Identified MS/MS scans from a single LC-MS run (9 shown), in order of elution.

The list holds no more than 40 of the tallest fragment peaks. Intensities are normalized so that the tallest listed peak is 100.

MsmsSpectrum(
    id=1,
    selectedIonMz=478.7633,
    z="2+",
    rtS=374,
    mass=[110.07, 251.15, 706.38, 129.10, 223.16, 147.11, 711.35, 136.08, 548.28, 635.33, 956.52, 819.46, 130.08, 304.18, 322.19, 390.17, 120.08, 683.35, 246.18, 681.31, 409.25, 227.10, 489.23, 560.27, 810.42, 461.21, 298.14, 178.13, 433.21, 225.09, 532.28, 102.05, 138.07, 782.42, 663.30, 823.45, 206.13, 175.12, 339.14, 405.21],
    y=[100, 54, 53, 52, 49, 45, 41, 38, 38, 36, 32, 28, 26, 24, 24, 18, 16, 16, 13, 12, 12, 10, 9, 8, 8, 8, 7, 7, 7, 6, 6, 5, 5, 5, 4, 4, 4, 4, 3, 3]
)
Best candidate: HLAPEYVK, 99%
Mods: none | Mass error: -0.7 ppm
What each peak is: 110.07 (immonium H), 251.15 (b2), 706.38 (y6), 129.10 (y1-18), 223.16 (a2), 147.11 (y1), 711.35 (b6), 136.08 (immonium Y), 548.28 (b5), 635.33 (y5), 956.52 (precursor), 819.46 (y7), 130.08 (y1-17), 304.18 (b3-18), 322.19 (b3), 390.17 (int. PEY), 683.35 (a6), 246.18 (y2), 409.25 (y3), 227.10 (int. PE), 489.23 (int. PEYV), 810.42 (b7), 461.21 (int. APEY), 298.14 (int. APE), 102.05 (immonium E), 782.42 (a7)

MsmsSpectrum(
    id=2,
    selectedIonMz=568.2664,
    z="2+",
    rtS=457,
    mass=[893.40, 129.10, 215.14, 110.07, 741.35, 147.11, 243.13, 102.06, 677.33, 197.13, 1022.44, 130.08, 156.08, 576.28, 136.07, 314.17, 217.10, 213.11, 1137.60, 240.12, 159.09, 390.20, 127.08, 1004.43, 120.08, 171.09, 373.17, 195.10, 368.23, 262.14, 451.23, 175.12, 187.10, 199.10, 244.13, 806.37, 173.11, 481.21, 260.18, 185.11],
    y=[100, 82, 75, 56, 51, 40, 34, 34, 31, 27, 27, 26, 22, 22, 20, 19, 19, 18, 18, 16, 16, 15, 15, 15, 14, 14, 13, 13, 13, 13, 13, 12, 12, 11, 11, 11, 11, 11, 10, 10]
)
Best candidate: LESETWQDK, 99%
Mods: none | Mass error: -0.9 ppm
What each peak is: 893.40 (y7), 215.14 (a2), 243.13 (b2), 102.06 (immonium E), 677.33 (y5), 1022.44 (y8), 576.28 (y4), 390.20 (y3), 1004.43 (y8-18), 373.17 (y3-17), 262.14 (y2), 244.13 (y2-18), 806.37 (y6)

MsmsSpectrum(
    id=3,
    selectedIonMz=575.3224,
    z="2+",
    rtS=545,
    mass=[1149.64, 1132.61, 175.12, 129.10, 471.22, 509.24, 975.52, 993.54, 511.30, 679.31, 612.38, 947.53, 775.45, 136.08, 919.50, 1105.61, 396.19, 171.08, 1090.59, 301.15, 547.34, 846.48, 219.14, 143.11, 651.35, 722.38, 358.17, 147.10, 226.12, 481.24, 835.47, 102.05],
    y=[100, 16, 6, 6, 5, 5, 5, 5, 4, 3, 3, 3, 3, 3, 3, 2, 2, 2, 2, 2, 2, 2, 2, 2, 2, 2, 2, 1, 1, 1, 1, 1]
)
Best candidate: RGTIALYAER, 99%
Mods: none | Mass error: +0.0 ppm
What each peak is: 1149.64 (precursor), 175.12 (y1), 975.52 (b9), 993.54 (y9), 612.38 (b6), 947.53 (a9), 775.45 (b7), 136.08 (immonium Y), 919.50 (y8-17), 846.48 (b8), 651.35 (y5), 722.38 (y6), 358.17 (y3-17), 835.47 (y7), 102.05 (immonium E)

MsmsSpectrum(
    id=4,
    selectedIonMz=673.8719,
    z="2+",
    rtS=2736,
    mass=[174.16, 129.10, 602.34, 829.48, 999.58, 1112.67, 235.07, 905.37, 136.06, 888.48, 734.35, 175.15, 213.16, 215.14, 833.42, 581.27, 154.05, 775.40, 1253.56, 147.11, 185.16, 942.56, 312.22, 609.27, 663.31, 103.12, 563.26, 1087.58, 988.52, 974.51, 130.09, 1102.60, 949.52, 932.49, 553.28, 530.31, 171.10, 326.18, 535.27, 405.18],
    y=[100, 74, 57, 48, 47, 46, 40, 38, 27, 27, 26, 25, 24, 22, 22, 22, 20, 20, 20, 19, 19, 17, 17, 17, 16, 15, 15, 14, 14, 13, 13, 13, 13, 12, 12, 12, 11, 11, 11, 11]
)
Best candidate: SM[Oxidation]LGLGLENIGVK, 90%
Mods: oxidation on M2 | Mass error: +1.3 ppm
What each peak is: 129.10 (y1-18), 829.48 (y8), 999.58 (y10), 1112.67 (y11), 235.07 (b2), 147.11 (y1), 942.56 (y9), 130.09 (y1-17), 405.18 (b4)

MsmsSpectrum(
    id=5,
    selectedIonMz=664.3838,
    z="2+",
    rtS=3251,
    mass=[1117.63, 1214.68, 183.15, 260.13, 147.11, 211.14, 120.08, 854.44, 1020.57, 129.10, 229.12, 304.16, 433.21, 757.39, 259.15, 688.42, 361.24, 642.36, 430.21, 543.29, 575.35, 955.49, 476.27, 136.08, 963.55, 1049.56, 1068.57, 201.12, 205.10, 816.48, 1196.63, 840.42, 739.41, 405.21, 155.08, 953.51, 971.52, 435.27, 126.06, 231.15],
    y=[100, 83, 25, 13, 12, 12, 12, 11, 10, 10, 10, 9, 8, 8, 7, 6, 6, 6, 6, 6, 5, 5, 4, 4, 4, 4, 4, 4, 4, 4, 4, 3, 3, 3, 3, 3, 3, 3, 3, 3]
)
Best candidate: LPPGFQIVDTLK, 99%
Mods: none | Mass error: -1.3 ppm
What each peak is: 1117.63 (y10), 1214.68 (y11), 183.15 (a2), 147.11 (y1), 211.14 (b2), 120.08 (immonium F), 1020.57 (y9), 688.42 (y6), 361.24 (y3), 642.36 (int. PGFQIV), 430.21 (int. PGFQ), 543.29 (int. PGFQI), 575.35 (y5), 476.27 (y4), 963.55 (y8), 1068.57 (b10), 205.10 (int. GF), 816.48 (y7), 155.08 (int. PG)

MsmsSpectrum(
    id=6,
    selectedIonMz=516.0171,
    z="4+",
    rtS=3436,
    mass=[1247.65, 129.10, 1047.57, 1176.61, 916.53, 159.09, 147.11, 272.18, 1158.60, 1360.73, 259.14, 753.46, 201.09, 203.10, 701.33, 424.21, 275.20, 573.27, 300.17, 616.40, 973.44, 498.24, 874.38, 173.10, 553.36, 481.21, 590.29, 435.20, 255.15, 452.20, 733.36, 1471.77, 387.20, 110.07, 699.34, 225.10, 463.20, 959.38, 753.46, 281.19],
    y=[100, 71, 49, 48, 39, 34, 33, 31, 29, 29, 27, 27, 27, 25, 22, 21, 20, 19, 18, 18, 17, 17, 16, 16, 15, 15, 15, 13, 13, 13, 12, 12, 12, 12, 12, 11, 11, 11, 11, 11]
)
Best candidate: WLSGEQLAEMYHELVKK, 99%
Mods: none | Mass error: -0.4 ppm
What each peak is: 1247.65 (y10), 1047.57 (y8), 1176.61 (y9), 916.53 (y7), 159.09 (immonium W), 147.11 (y1), 272.18 (a2), 1158.60 (y9-18), 1360.73 (y11), 753.46 (y6), 701.33 (b6), 573.27 (b5), 300.17 (b2), 616.40 (y5), 1471.77 (y12-17), 387.20 (b3), 110.07 (immonium H)

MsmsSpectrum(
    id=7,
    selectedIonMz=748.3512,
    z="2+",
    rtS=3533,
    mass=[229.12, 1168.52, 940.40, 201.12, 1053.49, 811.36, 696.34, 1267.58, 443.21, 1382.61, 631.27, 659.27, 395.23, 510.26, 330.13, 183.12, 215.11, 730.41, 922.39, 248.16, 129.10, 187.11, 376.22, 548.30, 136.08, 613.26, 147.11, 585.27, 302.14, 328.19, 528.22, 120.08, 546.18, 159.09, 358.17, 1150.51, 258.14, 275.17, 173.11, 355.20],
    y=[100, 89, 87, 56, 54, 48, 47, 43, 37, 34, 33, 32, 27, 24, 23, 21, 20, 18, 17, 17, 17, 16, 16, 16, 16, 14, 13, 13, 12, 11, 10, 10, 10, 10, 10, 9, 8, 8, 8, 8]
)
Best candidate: IDVDIEDWDFTK, 99%
Mods: none | Mass error: +0.0 ppm
What each peak is: 229.12 (b2), 1168.52 (y9), 940.40 (y7), 201.12 (a2), 1053.49 (y8), 811.36 (y6), 696.34 (y5), 1267.58 (y10), 443.21 (b4), 1382.61 (y11), 395.23 (y3), 510.26 (y4), 330.13 (int. DVD), 922.39 (y7-18), 248.16 (y2), 147.11 (y1), 328.19 (b3), 120.08 (immonium F), 546.18 (int. EDWD), 1150.51 (y9-18)

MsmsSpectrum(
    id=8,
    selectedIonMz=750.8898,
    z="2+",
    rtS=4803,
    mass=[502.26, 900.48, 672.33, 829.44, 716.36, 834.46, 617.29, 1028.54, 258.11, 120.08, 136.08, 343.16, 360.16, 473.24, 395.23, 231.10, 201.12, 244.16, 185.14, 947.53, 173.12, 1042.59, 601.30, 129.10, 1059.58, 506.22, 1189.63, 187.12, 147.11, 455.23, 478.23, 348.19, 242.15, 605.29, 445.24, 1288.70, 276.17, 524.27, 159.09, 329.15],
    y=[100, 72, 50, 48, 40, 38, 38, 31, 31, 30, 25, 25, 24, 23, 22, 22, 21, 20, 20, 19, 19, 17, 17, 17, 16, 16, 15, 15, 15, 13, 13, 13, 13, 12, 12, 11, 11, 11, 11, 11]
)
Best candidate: [Gln->pyro-Glu]-QFTLQALVDPETR, 99%
Mods: cyclisation to pyroglutamate on the N-terminus | Mass error: +2.0 ppm
What each peak is: 502.26 (y4), 900.48 (y8), 829.44 (y7), 716.36 (y6), 617.29 (y5), 1028.54 (y9), 120.08 (immonium F), 360.16 (b3), 473.24 (b4), 231.10 (int. ET), 601.30 (b5), 455.23 (b4-18), 242.15 (int. LQ), 445.24 (a4), 276.17 (y2)

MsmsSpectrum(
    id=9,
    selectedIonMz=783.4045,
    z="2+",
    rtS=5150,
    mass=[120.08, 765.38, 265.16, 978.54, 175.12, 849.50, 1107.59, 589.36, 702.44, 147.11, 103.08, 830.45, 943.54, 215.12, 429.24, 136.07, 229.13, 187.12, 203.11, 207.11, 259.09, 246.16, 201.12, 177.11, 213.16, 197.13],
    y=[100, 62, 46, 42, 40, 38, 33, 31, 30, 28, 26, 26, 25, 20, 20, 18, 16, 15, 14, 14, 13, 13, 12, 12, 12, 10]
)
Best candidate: [Gln->pyro-Glu]-QLSFEEFIMLVAR, 99%
Mods: cyclisation to pyroglutamate on the N-terminus | Mass error: -1.0 ppm
What each peak is: 120.08 (immonium F), 978.54 (y8), 175.12 (y1), 849.50 (y7), 1107.59 (y9), 589.36 (y5), 702.44 (y6), 207.11 (b2-18), 259.09 (int. EE), 246.16 (y2), 201.12 (int. LS), 213.16 (int. LV), 197.13 (a2)

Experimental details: The proteins underwent trypsin digestion.